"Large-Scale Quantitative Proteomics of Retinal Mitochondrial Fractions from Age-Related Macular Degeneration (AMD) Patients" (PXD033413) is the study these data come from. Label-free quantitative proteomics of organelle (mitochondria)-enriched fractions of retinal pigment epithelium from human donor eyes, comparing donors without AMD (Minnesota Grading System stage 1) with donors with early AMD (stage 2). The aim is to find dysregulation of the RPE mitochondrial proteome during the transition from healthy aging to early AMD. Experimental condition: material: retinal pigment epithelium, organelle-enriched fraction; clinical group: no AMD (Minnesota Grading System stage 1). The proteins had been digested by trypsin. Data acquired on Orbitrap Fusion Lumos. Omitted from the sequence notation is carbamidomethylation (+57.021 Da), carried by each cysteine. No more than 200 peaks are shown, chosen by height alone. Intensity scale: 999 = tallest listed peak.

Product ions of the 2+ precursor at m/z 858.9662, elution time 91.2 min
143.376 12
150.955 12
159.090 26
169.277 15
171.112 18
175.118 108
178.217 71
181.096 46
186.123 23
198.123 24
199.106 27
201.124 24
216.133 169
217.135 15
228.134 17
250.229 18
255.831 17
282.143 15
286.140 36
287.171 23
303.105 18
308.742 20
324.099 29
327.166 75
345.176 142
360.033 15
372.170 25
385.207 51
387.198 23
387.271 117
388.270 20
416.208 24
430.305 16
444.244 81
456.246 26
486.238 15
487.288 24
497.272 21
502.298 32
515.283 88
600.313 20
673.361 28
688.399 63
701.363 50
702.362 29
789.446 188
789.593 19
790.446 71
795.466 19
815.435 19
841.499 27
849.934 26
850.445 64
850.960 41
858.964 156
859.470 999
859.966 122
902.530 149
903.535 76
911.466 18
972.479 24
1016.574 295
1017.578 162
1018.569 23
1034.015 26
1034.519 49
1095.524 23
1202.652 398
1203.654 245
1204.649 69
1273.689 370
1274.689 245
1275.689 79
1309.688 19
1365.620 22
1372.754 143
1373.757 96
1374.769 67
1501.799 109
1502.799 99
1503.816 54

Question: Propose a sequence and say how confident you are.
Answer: SKEVAWNLTSVDLVR
Confidence: near certain

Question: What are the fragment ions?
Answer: 159.09 [imm. W]; 171.11 [int(VA)]; 175.12 [y1]; 198.12 [b2-H2O]; 199.11 [b2-NH3]; 216.13 [b2]; 217.14 [b2 isotope]; 228.13 [int(NL)]; 327.17 [b3-H2O]; 345.18 [b3]; 387.27 [y3]; 444.24 [b4]; 487.29 [a5]; 497.27 [b5-H2O]; 502.30 [y4]; 515.28 [b5]; 688.40 [y6]; 701.36 [b6]; 702.36 [b6 isotope]; 789.45 [y7]; 790.45 [y7 isotope]; 858.96 [prec^2+]; 902.53 [y8]; 903.54 [y8 isotope]; 911.47 [b8-NH3]; 1016.57 [y9]; 1017.58 [y9 isotope]; 1202.65 [y10]; 1203.65 [y10 isotope]; 1204.65 [y10 2nd isotope]; 1273.69 [y11]; 1274.69 [y11 isotope]; 1275.69 [y11 2nd isotope]; 1372.75 [y12]; 1373.76 [y12 isotope]; 1374.77 [y12 2nd isotope]; 1501.80 [y13]; 1502.80 [y13 isotope]

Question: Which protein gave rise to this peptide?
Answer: Peroxisomal acyl-coenzyme A oxidase 1 (ACOX1, Q15067), residues 511 to 525.

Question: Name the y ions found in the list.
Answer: y1, y3, y4, y6, y7, y8, y9, y10, y11, y12 and y13.

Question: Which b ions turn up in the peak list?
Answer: b2, b3, b4, b5 and b6.